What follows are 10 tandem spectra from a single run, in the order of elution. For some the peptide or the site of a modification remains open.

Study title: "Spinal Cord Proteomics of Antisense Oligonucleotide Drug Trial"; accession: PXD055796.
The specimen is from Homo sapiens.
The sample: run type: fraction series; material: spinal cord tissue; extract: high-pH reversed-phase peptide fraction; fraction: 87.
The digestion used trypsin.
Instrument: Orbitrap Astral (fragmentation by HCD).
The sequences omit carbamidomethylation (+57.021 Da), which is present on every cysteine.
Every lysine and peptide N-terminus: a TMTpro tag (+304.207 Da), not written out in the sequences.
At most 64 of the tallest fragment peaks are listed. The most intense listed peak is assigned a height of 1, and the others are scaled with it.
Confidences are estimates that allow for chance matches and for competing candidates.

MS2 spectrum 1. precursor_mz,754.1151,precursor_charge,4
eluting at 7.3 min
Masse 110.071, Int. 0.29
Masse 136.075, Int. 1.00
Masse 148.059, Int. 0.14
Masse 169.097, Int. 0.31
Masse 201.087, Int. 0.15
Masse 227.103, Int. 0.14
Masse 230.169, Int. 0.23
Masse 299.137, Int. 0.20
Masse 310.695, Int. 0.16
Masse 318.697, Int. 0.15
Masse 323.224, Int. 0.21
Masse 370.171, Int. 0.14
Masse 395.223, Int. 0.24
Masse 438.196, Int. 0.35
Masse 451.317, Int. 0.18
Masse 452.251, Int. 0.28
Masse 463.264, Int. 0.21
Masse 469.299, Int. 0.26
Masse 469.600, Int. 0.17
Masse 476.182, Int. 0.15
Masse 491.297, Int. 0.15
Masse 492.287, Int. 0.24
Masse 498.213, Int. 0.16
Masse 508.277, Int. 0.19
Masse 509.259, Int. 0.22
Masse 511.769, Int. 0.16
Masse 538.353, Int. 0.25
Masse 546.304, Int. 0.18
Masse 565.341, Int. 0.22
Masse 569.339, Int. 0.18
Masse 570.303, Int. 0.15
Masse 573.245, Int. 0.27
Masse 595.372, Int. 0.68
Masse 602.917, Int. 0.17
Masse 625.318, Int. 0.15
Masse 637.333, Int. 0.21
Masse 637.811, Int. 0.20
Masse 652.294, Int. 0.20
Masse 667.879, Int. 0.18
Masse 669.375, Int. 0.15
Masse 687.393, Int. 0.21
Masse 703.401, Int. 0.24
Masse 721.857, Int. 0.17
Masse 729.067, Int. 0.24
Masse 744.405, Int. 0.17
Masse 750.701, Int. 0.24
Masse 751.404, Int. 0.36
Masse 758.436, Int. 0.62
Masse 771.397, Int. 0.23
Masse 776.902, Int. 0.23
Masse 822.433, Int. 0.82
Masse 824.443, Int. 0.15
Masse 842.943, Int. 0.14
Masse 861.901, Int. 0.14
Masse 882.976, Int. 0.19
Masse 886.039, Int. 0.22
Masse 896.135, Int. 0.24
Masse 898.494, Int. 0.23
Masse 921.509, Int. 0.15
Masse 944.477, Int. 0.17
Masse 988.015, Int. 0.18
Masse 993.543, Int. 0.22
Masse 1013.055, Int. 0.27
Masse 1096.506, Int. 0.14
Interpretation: M[Oxidation]LADAPPQDPSCCSGALYYGSK via the M+1 peak (prob. 0.90)
PTMs: oxidation on M1
Chemical formula: C117[13C]14H204N28[15N]4O42S3
Assignments: 451.317 is y1 +K, 538.353 is y2 +S, 595.372 is y3 +G, 758.436 is y4 +Y, 921.509 is y5 +Y, 452.251 is b1 +M[Oxidation], 565.341 is b2 +L, 751.404 is b4 +AD, 822.433 is b5 +A, 438.196 is PPQD internal, 136.075 is imm Y

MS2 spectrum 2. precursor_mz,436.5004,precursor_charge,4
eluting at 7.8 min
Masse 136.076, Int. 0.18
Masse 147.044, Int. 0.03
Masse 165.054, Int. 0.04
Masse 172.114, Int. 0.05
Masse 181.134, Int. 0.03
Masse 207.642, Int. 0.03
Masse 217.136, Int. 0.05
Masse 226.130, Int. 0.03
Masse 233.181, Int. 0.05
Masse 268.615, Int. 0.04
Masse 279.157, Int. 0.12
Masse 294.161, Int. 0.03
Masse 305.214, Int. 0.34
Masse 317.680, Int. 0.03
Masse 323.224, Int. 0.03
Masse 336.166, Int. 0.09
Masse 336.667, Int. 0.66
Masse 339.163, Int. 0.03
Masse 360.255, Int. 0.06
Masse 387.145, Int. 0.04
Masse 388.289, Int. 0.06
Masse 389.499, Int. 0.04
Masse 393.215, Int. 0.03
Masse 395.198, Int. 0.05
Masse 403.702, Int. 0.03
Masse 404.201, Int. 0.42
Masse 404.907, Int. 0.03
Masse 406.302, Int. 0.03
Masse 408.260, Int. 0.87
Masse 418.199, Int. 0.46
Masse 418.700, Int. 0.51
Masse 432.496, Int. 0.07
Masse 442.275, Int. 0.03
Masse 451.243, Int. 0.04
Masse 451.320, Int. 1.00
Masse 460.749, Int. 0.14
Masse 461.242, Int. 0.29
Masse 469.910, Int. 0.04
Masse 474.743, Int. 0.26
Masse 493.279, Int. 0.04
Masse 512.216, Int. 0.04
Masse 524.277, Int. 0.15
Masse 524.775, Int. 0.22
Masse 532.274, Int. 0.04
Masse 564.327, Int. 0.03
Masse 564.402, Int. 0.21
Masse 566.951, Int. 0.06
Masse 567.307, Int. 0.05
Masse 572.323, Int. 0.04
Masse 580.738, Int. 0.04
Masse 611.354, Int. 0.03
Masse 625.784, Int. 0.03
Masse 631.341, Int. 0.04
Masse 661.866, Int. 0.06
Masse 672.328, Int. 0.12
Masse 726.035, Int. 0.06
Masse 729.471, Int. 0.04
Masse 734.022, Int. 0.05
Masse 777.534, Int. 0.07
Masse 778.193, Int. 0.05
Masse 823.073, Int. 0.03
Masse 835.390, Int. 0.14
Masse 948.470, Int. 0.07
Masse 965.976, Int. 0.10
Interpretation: HDDYLVMLK via the M+1 peak (prob. 0.99)
PTMs: only the fixed ones
Chemical formula: C67[13C]14H130N14[15N]4O21S
Assignments: 451.320 is y1 +K, 564.402 is y2 +L, 442.275 is b1 +H, 279.157 is b2++ +D, 672.328 is b3 +D, 336.667 is b3++, 835.390 is b4 +Y, 418.199 is b4++, 948.470 is b5 +L, 474.743 is b5++, 524.277 is b6++ +V, 136.076 is imm Y, 305.214 is tag ion, 418.700 is b4++ 13C, 524.775 is b6++ 13C

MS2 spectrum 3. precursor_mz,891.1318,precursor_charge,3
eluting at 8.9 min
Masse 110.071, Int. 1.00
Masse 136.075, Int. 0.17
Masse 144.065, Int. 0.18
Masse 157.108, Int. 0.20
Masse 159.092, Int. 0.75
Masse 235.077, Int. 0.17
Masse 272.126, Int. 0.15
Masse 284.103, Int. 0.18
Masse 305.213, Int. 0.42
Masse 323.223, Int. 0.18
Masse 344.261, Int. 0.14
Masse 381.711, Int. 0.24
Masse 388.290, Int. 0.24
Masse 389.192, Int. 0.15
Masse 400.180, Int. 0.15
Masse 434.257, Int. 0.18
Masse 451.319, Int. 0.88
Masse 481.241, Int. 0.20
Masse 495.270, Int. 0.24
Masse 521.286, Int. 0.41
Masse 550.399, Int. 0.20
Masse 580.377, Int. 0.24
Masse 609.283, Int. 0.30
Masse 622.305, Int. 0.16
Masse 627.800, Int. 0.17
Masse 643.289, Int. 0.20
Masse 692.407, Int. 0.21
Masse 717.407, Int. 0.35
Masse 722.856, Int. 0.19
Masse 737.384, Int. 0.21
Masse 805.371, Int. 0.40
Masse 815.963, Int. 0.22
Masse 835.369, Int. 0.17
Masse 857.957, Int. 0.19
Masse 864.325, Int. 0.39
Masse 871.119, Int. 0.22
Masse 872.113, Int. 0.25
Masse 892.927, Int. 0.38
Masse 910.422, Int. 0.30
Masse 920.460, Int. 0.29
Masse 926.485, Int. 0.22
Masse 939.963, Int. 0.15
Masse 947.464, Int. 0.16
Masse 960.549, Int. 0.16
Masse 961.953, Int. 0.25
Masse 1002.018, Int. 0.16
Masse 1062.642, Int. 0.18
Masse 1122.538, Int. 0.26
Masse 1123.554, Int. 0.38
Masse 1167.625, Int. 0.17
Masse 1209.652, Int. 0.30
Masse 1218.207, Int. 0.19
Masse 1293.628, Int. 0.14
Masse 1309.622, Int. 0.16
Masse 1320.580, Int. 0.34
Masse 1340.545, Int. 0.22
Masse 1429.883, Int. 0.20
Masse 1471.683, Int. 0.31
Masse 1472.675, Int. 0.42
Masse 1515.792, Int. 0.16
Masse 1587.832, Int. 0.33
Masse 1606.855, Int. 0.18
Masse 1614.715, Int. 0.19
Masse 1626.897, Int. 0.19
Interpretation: ESPVCTSGWYHLAEAQVK via the M+1 peak (prob. 0.65)
Assignments: 451.319 is y1 +K, 1062.642 is y7, 434.257 is b1 +E, 521.286 is b2 +S, 717.407 is b4 +PV, 1122.538 is b8, 1471.683 is b10 +WY, 400.180 is AEAQ internal, 110.071 is imm H, 136.075 is imm Y, 159.092 is imm W, 305.213 is tag ion, 1472.675 is b10 13C

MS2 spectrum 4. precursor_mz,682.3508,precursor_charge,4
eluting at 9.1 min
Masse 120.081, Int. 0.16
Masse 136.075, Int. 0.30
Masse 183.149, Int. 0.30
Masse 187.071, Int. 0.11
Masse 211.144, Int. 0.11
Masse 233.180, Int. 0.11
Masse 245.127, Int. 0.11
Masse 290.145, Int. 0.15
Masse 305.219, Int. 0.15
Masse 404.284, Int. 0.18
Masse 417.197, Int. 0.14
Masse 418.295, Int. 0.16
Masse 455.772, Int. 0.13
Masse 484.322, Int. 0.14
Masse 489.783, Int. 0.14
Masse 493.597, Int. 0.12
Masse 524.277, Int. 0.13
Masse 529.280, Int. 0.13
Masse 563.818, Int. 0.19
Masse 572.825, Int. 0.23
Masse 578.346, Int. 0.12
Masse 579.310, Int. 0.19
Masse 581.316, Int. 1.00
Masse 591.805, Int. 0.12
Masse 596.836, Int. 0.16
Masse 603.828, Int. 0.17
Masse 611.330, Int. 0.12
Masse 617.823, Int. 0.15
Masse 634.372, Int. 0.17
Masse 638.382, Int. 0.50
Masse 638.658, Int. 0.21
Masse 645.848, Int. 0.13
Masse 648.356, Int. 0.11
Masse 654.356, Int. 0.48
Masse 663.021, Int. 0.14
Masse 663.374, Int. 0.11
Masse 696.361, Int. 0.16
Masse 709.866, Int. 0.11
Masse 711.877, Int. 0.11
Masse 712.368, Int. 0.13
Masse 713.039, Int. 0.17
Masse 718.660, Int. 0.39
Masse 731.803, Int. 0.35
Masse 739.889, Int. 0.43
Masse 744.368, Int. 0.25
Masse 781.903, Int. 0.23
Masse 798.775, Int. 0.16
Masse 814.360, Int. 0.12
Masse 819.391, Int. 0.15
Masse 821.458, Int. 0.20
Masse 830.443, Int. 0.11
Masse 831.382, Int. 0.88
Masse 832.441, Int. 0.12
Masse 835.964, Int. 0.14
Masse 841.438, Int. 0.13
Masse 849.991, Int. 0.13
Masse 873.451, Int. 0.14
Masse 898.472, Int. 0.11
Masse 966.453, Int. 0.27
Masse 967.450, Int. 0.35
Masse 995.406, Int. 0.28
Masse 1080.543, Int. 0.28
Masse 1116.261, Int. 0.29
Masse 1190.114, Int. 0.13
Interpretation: VINAAHSFYNGTTTLPISDEDR via the M+1 peak (prob. 0.30)
Assignments: 290.145 is y2 +DR, 831.382 is y7, 404.284 is b1 +V, 455.772 is b6++, 572.825 is b8++ +SF, 654.356 is b9++ +Y, 739.889 is b11++ +NG, 814.360 is y7-NH3, 563.818 is b8-H2O++, 645.848 is b9-NH3++, 781.903 is b12-NH3++, 120.081 is imm F, 136.075 is imm Y

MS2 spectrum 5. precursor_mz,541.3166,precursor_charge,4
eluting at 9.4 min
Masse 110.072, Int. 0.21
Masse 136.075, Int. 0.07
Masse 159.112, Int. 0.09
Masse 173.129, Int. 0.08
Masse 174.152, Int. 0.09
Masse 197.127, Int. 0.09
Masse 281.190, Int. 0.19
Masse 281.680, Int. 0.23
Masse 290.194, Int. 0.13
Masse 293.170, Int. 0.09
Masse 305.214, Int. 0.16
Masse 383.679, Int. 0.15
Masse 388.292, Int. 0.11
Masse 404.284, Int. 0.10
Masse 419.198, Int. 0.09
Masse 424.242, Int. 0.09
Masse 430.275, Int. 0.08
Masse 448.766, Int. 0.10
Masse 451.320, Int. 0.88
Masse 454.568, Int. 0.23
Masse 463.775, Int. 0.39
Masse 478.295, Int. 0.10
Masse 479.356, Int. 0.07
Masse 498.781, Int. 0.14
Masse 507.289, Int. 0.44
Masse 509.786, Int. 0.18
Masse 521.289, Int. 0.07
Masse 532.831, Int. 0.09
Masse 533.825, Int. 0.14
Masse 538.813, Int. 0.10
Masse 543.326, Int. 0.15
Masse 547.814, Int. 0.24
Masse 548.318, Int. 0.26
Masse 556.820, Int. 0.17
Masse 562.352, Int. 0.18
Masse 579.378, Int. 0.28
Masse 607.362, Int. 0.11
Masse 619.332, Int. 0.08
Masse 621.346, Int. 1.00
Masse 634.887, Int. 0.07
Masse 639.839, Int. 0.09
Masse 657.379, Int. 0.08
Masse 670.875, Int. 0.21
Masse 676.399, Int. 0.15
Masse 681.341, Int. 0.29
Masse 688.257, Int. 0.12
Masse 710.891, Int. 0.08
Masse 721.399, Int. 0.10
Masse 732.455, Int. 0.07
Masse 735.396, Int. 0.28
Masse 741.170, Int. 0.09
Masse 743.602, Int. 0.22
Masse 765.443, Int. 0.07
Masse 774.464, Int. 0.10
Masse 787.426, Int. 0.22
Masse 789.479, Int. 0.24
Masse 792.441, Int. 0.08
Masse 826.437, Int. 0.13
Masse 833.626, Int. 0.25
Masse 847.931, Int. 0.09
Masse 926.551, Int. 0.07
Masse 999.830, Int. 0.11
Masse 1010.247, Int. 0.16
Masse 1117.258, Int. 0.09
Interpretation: VSNALHSVEVELQK via the M+1 peak (prob. 0.99)
PTMs: only the fixed ones
Chemical formula: C83[13C]14H163N21[15N]4O29
Assignments: 451.320 is y1 +K, 579.378 is y2 +Q, 290.194 is y2++, 404.284 is b1 +V, 676.399 is b4 +SNA, 789.479 is b5 +L, 926.551 is b6 +H, 463.775 is b6++, 507.289 is b7++ +S, 556.820 is b8++ +V, 621.346 is b9++ +E, 670.875 is b10++ +V, 735.396 is b11++ +E, 562.352 is y2-NH3, 281.680 is y2-NH3++, 498.781 is b7-NH3++, 547.814 is b8-H2O++, 548.318 is b8-NH3++, 110.072 is imm H, 305.214 is tag ion

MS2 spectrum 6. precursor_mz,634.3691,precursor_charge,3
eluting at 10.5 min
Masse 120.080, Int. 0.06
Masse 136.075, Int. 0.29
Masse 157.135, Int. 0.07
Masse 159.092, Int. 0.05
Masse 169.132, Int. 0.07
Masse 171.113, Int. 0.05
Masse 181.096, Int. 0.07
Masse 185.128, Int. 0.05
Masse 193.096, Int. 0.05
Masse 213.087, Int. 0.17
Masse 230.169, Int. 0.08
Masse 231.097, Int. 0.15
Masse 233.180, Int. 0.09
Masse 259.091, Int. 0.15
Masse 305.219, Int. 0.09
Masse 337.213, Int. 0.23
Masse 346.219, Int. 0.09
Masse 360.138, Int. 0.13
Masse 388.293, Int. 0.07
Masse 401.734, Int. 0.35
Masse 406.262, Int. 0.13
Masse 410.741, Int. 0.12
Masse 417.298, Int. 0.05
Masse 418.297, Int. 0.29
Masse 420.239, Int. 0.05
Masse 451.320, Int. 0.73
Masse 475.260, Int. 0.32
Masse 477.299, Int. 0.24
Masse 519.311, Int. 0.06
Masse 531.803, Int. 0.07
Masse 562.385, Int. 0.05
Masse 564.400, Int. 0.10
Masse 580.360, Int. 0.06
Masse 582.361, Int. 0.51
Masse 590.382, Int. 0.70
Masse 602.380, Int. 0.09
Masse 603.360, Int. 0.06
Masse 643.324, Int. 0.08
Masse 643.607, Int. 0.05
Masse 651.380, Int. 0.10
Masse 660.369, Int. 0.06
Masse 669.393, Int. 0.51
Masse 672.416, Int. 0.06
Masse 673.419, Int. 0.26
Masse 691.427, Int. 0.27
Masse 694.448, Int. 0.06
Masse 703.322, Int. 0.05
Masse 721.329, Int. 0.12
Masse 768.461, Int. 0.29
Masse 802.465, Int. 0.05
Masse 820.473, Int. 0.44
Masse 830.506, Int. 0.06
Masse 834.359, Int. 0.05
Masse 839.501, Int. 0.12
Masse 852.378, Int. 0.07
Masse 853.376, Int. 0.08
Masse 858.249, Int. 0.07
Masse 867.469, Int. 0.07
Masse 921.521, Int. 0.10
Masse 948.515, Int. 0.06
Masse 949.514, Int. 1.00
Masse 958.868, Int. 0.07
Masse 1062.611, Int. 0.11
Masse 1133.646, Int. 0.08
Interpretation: TAITEELAVSMK (prob. 0.99)
PTMs: only the fixed ones
Chemical formula: C71[13C]14H147N15[15N]4O26S
Precursor error: +1.0 ppm
Assignments: 451.320 is y1 +K, 582.361 is y2 +M, 669.393 is y3 +S, 768.461 is y4 +V, 839.501 is y5 +A, 406.262 is b1 +T, 477.299 is b2 +A, 590.382 is b3 +I, 691.427 is b4 +T, 820.473 is b5 +E, 949.514 is b6 +E, 1062.611 is b7 +L, 1133.646 is b8 +A, 651.380 is y3-H2O, 673.419 is b4-H2O, 802.465 is b5-H2O, 562.385 is a3, 921.521 is a6, 157.135 is AI-CO internal, 171.113 is AV internal, 185.128 is AI internal, 213.087 is TE-H2O internal, 231.097 is TE internal, 259.091 is EE internal, 360.138 is TEE internal

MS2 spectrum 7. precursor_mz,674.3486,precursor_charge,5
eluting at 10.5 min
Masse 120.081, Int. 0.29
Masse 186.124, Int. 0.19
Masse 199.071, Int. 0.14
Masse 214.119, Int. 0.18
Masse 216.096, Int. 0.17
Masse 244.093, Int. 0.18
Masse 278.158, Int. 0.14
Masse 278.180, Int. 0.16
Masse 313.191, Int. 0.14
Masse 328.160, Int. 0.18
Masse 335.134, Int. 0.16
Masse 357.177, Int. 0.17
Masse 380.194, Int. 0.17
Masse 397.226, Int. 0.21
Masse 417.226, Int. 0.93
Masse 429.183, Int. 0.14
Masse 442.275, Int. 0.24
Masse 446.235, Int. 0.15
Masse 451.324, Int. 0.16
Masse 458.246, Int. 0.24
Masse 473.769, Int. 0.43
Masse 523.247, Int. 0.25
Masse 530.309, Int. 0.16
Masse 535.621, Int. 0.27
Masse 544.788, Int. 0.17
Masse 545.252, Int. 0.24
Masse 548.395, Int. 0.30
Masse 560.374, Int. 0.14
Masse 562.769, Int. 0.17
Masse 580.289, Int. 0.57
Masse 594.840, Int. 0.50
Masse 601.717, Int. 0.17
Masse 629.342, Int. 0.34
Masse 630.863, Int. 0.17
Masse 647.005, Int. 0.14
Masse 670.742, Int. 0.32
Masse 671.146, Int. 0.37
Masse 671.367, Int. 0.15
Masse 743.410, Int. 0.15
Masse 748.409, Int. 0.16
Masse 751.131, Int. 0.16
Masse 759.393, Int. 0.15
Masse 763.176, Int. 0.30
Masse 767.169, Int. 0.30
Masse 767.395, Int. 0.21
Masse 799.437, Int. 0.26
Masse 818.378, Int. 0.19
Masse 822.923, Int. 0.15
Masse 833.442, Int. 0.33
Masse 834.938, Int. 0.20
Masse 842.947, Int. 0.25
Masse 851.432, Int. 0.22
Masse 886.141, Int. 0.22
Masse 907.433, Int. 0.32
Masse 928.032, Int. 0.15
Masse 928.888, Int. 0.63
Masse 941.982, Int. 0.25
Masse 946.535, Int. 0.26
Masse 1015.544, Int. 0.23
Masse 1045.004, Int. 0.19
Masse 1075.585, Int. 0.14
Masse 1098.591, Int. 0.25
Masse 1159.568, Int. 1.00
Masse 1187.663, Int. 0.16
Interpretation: not identified

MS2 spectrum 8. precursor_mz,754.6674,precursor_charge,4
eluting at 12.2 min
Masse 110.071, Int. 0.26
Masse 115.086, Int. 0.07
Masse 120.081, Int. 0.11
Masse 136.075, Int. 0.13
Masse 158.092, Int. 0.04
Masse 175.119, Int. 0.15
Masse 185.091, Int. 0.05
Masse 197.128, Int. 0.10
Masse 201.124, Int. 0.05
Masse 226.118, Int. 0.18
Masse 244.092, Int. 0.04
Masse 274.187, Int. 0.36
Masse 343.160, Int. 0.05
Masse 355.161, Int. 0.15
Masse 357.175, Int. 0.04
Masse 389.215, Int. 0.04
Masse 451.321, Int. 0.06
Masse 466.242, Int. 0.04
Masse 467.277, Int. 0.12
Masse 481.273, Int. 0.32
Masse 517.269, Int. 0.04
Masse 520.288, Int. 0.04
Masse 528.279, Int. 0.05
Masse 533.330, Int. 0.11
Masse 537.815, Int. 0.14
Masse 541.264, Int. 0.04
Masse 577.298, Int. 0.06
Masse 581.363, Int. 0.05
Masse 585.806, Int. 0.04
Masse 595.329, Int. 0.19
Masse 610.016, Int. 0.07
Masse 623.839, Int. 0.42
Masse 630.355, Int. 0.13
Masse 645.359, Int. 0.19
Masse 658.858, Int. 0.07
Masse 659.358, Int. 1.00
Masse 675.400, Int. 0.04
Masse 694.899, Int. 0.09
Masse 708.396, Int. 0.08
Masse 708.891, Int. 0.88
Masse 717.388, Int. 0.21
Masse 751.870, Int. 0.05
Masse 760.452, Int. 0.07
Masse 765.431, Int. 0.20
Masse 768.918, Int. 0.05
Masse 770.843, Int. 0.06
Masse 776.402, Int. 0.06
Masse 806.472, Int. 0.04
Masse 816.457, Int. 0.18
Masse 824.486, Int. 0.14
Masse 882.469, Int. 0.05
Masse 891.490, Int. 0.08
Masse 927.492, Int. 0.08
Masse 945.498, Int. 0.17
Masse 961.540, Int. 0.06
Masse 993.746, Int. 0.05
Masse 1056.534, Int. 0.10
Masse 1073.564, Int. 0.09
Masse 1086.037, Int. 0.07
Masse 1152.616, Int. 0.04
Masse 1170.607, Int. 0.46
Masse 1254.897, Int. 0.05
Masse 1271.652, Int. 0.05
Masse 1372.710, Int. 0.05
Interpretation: YLATAHIDGAVIITTPQEVSLQDVR via the M+1 peak (prob. 0.99)
PTMs: only the fixed ones
Chemical formula: C128[13C]7H221N33[15N]2O42
Assignments: 175.119 is y1 +R, 274.187 is y2 +V, 389.215 is y3 +D, 517.269 is y4 +Q, 630.355 is y5 +L, 717.388 is y6 +S, 816.457 is y7 +V, 945.498 is y8 +E, 1073.564 is y9 +Q, 1170.607 is y10 +P, 585.806 is y10++, 1271.652 is y11 +T, 1372.710 is y12 +T, 581.363 is b2 +YL, 824.486 is b5 +ATA, 961.540 is b6 +H, 481.273 is b6++, 537.815 is b7++ +I, 595.329 is b8++ +D, 623.839 is b9++ +G, 659.358 is b10++ +A, 708.891 is b11++ +V, 765.431 is b12++ +I, 158.092 is y1-NH3, 927.492 is y8-H2O, 1056.534 is y9-NH3, 528.279 is y9-H2O++, 577.298 is y10-NH3++, 806.472 is b5-H2O, 201.124 is SL internal, 226.118 is PQ internal, 244.092 is QD internal, 343.160 is QDV internal, 355.161 is PQE internal, 357.175 is QEV internal, 541.264 is PQEVS internal, 110.071 is imm H, 136.075 is imm Y

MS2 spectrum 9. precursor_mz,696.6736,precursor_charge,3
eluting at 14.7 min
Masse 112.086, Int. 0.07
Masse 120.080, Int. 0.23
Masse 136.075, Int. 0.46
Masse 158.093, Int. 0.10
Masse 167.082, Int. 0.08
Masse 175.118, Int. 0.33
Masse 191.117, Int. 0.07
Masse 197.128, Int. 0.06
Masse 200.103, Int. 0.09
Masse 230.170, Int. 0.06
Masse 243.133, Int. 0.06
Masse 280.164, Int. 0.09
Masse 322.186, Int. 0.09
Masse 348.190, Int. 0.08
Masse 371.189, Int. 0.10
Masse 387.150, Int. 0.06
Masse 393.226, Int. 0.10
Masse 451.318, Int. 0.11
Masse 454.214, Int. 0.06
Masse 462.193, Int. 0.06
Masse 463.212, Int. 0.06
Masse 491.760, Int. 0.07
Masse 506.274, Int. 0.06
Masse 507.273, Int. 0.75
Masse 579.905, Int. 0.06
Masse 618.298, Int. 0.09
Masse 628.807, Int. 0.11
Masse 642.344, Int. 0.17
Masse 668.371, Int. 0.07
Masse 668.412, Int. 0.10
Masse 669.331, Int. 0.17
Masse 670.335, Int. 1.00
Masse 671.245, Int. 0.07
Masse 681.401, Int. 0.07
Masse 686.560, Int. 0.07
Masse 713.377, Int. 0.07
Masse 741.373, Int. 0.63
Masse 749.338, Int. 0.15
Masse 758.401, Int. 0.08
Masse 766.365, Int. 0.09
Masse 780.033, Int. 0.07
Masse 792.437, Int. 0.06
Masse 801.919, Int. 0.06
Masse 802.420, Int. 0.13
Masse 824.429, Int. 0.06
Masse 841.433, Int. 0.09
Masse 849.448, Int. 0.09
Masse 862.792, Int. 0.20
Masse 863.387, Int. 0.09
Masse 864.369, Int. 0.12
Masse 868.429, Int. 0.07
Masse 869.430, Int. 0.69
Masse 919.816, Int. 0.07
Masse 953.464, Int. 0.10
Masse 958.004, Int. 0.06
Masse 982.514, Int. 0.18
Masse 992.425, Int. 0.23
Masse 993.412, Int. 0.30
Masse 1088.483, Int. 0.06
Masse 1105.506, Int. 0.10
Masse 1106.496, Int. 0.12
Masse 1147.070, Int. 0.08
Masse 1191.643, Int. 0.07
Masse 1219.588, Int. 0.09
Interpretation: SDYAQLLEDMQN[Ammonia-loss]AFR (prob. 0.70)
Assignments: 175.118 is y1 +R, 322.186 is y2 +F, 393.226 is y3 +A, 618.298 is y5 +QN[Ammonia-loss], 749.338 is y6 +M, 864.369 is y7 +D, 993.412 is y8 +E, 1106.496 is y9 +L, 507.273 is b2 +SD, 670.335 is b3 +Y, 741.373 is b4 +A, 869.430 is b5 +Q, 982.514 is b6 +L, 158.093 is y1-NH3, 1088.483 is y9-H2O, 642.344 is a3, 713.377 is a4, 841.433 is a5, 200.103 is AQ internal, 243.133 is LE internal, 112.086 is imm R-NH3, 120.080 is imm F, 136.075 is imm Y

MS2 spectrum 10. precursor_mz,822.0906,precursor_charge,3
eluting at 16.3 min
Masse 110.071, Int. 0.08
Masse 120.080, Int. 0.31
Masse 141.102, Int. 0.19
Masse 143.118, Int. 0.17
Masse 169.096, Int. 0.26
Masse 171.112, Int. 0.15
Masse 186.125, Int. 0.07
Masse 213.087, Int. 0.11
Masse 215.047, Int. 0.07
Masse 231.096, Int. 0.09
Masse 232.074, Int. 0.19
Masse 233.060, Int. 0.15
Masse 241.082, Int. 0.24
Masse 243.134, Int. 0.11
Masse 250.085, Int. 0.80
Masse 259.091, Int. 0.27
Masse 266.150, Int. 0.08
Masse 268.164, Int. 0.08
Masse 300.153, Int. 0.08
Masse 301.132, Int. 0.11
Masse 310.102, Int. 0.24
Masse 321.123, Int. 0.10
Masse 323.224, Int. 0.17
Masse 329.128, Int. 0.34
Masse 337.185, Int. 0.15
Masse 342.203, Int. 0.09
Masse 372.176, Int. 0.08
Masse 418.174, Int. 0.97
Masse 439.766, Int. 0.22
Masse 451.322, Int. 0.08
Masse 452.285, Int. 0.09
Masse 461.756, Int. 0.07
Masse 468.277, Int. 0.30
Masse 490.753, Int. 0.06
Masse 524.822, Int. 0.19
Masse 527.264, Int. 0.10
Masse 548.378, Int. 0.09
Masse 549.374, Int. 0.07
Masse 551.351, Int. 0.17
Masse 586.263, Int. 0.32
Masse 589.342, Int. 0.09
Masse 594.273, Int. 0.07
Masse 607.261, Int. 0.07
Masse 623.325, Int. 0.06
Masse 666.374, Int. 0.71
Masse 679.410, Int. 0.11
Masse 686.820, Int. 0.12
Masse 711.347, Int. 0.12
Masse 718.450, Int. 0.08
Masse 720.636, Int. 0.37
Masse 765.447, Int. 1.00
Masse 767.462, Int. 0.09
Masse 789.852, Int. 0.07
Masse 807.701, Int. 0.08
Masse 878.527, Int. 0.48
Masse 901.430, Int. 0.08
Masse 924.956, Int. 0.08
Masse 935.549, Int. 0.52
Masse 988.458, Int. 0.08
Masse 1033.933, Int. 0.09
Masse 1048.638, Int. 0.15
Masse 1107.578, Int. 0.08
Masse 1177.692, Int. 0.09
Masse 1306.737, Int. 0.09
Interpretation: FVDVLGLEEESLGSVPAPACA (prob. 0.99)
PTMs: only the fixed ones
Chemical formula: C103[13C]7H175N23[15N]2O36S
Precursor error: -1.1 ppm
Assignments: 250.085 is y2 +CA, 321.123 is y3 +A, 418.174 is y4 +P, 586.263 is y6 +PA, 452.285 is b1 +F, 551.351 is b2 +V, 666.374 is b3 +D, 765.447 is b4 +V, 878.527 is b5 +L, 935.549 is b6 +G, 1048.638 is b7 +L, 1177.692 is b8 +E, 1306.737 is b9 +E, 232.074 is y2-H2O, 141.102 is PA-CO internal, 143.118 is LG-CO internal, 169.096 is PA internal, 171.112 is LG internal, 231.096 is EE-CO internal, 241.082 is EE-H2O internal, 243.134 is LE internal, 259.091 is EE internal, 266.150 is PAP internal, 268.164 is VPA internal, 300.153 is GLE internal, 329.128 is PAC internal, 337.185 is PAPA internal, 372.176 is LEE internal, 120.080 is imm F